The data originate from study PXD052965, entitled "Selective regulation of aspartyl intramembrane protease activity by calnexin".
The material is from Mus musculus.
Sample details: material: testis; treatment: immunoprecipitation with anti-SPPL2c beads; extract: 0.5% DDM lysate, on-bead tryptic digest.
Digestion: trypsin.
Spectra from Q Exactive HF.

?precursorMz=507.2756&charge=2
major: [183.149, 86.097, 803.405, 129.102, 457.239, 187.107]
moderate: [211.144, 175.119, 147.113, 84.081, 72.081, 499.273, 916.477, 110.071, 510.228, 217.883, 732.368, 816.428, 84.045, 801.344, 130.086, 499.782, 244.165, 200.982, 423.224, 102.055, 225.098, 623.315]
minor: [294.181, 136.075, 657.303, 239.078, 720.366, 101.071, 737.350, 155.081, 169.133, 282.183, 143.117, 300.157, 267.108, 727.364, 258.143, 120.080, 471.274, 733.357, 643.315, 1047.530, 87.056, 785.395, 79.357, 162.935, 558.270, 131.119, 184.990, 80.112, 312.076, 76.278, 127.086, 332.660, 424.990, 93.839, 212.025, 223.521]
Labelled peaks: 147.113 [y1+] | 294.181 [y2+] | 423.224 [y3+] | 732.368 [y6+] | 803.405 [y7+] | 211.144 [b2+] | 282.183 [b3+] | 720.366 [b7+] | 129.102 [y1-H2O+] | 130.086 [y1-NH3+] | 643.315 [y5-H2O+] | 785.395 [y7-H2O+] | 183.149 [a2+] | 84.045 [imm. E-H2O] | 84.081 [imm. K-NH3] | 86.097 [imm. L/I] | 102.055 [imm. E] | 110.071 [imm. H] | 120.080 [imm. F]
Peptide: PLAATHEFK (99%)
Elemental formula: C47H72N12O13
Theoretical neutral mass: 1012.5342 Da
Error: +2.4 ppm
Intensity explained: 47%
Backbone bonds with an ion: 5 of 8
Precursor neutral mass: 1012.537 Da
Peptide ends: one end was not made by the enzyme